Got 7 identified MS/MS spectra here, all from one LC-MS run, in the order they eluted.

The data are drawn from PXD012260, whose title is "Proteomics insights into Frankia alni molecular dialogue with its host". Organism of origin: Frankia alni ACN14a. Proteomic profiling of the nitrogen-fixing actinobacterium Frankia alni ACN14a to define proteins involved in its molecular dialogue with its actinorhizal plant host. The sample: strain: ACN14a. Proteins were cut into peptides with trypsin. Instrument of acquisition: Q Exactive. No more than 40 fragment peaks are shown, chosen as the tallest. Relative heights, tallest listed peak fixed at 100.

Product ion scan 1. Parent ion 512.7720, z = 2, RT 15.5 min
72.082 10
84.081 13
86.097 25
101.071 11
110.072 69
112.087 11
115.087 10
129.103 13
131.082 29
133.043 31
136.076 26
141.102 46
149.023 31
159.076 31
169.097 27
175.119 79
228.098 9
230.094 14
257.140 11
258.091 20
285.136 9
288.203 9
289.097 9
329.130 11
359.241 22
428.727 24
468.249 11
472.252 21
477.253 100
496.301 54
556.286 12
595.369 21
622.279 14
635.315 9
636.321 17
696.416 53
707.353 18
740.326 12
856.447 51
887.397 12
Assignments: y1 +R 175.119; y2 +L 288.203; y3 +A 359.241; y4 +H 496.301; y5 +V 595.369; y6 +T 696.416; y7 +C(+57.02) 856.447; y7++ 428.727; y8++ +P 477.253; b2 +AP 169.097; b3 +C(+57.02) 329.130; y8-H2O++ 468.249; a2 141.102; internal PC(+57.02)-CO 230.094; internal PC(+57.02) 258.091; immonium V 72.082; immonium L/I 86.097; immonium H 110.072; immonium R-NH3 112.087; immonium C(cam) 133.043
Best match: APC(+57.02)TVHALR (prob. 0.99)
Theoretical neutral mass: 1023.5284 Da
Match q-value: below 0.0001

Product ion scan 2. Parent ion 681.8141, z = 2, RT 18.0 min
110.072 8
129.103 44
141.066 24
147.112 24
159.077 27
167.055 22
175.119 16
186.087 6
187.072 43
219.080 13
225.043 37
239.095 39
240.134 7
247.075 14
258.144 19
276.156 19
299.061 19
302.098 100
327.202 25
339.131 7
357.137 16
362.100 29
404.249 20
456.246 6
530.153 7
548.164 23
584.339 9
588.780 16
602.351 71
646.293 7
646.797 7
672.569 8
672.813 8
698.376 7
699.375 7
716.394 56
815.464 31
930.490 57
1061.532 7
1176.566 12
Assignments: y1 +K 147.112; y2 +E 276.156; y3 +K 404.249; y5 +PT 602.351; y6 +N 716.394; y7 +V 815.464; y8 +D 930.490; y9 +M 1061.532; y10 +D 1176.566; y10++ 588.780; y11++ +D 646.293; b2 +AD 187.072; b3 +D 302.098; b5 +MD 548.164; y1-H2O 129.103; y2-H2O 258.144; y5-H2O 584.339; y6-H2O 698.376; y6-NH3 699.375; b5-H2O 530.153; a2 159.077; precursor-H2O++ 672.813; internal DM-CO 219.080; internal DM 247.075; internal PTK 327.202; internal DDM 362.100; internal PTKE 456.246; y11++ M+1 646.797
Best match: ADDMDVNPTKEK (prob. 0.99)
Theoretical neutral mass: 1361.6133 Da
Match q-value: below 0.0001

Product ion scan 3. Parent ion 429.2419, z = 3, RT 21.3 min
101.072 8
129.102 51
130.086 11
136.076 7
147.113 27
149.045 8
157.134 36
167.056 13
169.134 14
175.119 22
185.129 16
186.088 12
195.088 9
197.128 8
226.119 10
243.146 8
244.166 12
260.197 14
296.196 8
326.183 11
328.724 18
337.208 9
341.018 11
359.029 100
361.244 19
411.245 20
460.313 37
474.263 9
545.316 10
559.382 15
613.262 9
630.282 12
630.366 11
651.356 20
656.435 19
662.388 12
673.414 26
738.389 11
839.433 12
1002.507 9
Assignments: y1 +K 147.113; y2 +L 260.197; y3 +T 361.244; y4 +V 460.313; y5 +V 559.382; y6 +P 656.435; y6++ 328.724; b2 +NK 243.146; b6 630.282; y1-H2O 129.102; y1-NH3 130.086; b2-NH3 226.119; b3-H2O 326.183; b6-NH3 613.262; internal PVV 296.196
Best match: NKTGNDPVVTLK (prob. 0.99)
Theoretical neutral mass: 1284.7038 Da
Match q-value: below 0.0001

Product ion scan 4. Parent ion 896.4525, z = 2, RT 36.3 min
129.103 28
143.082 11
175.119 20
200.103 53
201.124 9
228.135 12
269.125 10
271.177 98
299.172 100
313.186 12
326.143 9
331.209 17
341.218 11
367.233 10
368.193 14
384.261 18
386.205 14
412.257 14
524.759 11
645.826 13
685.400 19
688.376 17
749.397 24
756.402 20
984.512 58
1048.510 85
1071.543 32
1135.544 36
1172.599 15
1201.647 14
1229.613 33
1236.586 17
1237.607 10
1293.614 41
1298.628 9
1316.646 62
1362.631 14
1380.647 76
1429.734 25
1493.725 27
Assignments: y1 +R 175.119; y3 +GV 331.209; y7 749.397; y10 +PSD 1048.510; y10++ 524.759; y11 +S 1135.544; y12 +T 1236.586; y13 +G 1293.614; y14 +S 1380.647; y15 +I 1493.725; b2 +AA 143.082; b3 +G 200.103; b4 +V 299.172; b5 +I 412.257; y7-CH4SO 685.400; y10-CH4SO 984.512; y11-CH4SO 1071.543; y12-CH4SO 1172.599; y13-CH4SO 1229.613; y14-CH4SO 1316.646; y14-H2O 1362.631; y15-CH4SO 1429.734; a4 271.177; a5 384.261; internal IS 201.124; internal AGV 228.135; internal AGVI 341.218
Best match: AAGVISGTSPSDSAM(+15.99)IGVR (prob. 0.99)
Theoretical neutral mass: 1790.8833 Da
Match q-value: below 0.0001

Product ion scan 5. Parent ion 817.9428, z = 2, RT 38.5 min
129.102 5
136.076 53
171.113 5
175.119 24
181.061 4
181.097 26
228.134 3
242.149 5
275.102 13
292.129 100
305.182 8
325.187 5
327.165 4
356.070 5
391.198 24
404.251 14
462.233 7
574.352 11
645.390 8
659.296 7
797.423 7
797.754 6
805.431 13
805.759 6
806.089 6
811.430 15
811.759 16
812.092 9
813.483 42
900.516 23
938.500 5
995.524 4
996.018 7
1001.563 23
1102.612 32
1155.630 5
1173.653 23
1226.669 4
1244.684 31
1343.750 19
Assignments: y3 +GTK 305.182; y4 +V 404.251; y6 +GI 574.352; y7 +A 645.390; y9 +PA 813.483; y10 +S 900.516; y11 +T 1001.563; y12 +T 1102.612; y13 +A 1173.653; y14 +A 1244.684; y15 +V 1343.750; b2 +YQ 292.129; b3 +V 391.198; b4 +A 462.233; y1-H2O 129.102; y13-H2O 1155.630; y14-H2O 1226.669; b2-NH3 275.102; internal VA 171.113; internal QV 228.134; internal VAA 242.149; internal SPAA 327.165; immonium Y 136.076
Best match: YQVAATTSPAAGIVGTK (prob. 0.99)
Theoretical neutral mass: 1633.8675 Da
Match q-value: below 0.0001

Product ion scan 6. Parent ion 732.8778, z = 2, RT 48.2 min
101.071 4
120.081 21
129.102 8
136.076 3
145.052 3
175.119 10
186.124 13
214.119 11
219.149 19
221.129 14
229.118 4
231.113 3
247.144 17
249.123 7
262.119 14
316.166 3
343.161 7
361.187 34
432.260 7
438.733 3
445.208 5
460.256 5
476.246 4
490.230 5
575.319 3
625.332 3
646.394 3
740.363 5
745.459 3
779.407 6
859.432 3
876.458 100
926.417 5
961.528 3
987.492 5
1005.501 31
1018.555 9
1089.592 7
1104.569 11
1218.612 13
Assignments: y1 +R 175.119; y4 +ATE 476.246; y5 +V 575.319; y7 +GF 779.407; y8 +P 876.458; y8++ 438.733; y9 +E 1005.501; y10 +V 1104.569; y11 +N 1218.612; b2 +VF 247.144; b3 +N 361.187; b4 +V 460.256; y8-NH3 859.432; y9-H2O 987.492; a2 219.149; a4 432.260; internal NV-CO 186.124; internal NV 214.119; internal VE 229.118; internal FN 262.119; internal NVE 343.161; internal FNVE 490.230; immonium F 120.081
Best match: VFNVEPGFVATER (prob. 0.99)
Theoretical neutral mass: 1463.7409 Da
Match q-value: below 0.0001
Further peaks fit a co-eluting peptide: FTQAGSEVSTLLGR [z=2] - b2 249.123; y7 745.459; y9 961.528; y10 1018.555; y11 1089.592

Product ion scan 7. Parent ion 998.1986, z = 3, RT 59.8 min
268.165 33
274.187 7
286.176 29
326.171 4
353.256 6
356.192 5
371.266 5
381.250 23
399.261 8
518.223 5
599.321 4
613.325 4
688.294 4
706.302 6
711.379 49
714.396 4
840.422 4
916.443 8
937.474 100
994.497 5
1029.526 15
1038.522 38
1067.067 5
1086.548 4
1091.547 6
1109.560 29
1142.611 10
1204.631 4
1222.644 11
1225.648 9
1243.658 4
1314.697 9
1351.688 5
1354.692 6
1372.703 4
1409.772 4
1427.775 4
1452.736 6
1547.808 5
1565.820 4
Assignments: y2 +VR 274.187; y7 711.379; y7++ 356.192; y8 +E 840.422; y9 +P 937.474; y10 +T 1038.522; y11 +A 1109.560; y12 +L 1222.644; y13 +E 1351.688; y14 +T 1452.736; y15 +L 1565.820; b3 +ALT 286.176; b4 +I 399.261; b13 1314.697; b14 +I 1427.775; y11-H2O 1091.547; y12-H2O 1204.631; y15-H2O 1547.808; b3-H2O 268.165; b4-H2O 381.250; b11-H2O 1086.548; b14-H2O 1409.772; a4 371.266; internal PAYGE 518.223
Best match: ALTIPAYGETSPLILTELATPEPGPGEVR (prob. 0.90)
Theoretical neutral mass: 2991.5805 Da
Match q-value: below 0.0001